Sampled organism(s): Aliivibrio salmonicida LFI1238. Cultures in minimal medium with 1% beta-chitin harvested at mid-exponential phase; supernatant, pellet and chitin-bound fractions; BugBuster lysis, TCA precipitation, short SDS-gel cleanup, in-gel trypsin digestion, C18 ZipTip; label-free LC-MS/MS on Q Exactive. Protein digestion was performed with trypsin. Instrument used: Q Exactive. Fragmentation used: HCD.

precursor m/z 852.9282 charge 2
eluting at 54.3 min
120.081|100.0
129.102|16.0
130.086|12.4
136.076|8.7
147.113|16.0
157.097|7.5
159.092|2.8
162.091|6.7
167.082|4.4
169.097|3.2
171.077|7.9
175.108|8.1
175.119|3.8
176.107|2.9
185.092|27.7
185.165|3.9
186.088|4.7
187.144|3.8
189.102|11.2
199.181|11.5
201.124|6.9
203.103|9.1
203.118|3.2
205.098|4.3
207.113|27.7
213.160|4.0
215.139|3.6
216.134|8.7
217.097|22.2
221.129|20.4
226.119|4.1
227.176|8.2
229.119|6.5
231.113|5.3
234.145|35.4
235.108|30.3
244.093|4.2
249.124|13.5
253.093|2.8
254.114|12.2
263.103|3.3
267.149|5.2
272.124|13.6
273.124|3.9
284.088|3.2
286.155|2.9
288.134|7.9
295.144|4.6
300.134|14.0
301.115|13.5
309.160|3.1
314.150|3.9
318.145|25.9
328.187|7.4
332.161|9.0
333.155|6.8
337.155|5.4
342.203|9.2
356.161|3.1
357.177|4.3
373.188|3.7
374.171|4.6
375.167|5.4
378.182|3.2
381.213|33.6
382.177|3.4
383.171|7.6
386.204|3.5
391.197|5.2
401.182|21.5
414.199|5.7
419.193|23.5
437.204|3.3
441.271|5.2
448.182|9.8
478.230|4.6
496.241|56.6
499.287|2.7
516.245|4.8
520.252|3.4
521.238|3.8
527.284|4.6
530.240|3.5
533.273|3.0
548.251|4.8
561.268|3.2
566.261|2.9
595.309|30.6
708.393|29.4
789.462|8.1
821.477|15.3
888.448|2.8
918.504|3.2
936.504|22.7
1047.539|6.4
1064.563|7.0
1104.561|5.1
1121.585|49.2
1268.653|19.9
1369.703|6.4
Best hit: FSTTFGQDILVDFSK
Conf.: 99%
PTMs: none
Formula: C79H117N17O25
Calculated mass: 1703.8407 Da
Mass error: +0.7 ppm
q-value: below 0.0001
From protein: Glucose-6-phosphate isomerase (pgi, B6ELK8)
Location: 42-56
Neutral mass: 1703.842 Da
Annotated peaks: 120.081 imm F; 129.102 y_1-H2O; 130.086 y_1-NH3; 147.113 y_1; 175.108 TT-CO internal; 185.092 TT-H2O internal; 185.165 LV-CO internal; 186.088 GQ internal; 199.181 IL-CO internal; 201.124 DI-CO internal; 203.103 TT internal; 205.098 FG internal; 207.113 a_2; 213.160 LV internal; 216.134 y_2-H2O; 217.097 b_2-H2O; 221.129 TF-CO internal; 227.176 IL internal; 229.119 DI internal; 231.113 TF-H2O internal; 234.145 y_2; 235.108 b_2; 244.093 QD internal; 249.124 TF internal; 263.103 DF internal; 301.115 GQD internal; 318.145 b_3-H2O; 328.187 LVD internal; 333.155 FGQ internal; 342.203 DIL internal; 357.177 QDI internal; 381.213 y_3; 414.199 GQDI internal; 419.193 b_4-H2O; 437.204 b_4; 441.271 DILV internal; 448.182 FGQD internal; 478.230 y_4-H2O; 496.241 y_4; 566.261 b_5-H2O; 595.309 y_5; 708.393 y_6; 821.477 y_7; 936.504 y_8; 1047.539 y_9-NH3; 1064.563 y_9; 1104.561 y_10-NH3; 1121.585 y_10; 1268.653 y_11; 1369.703 y_12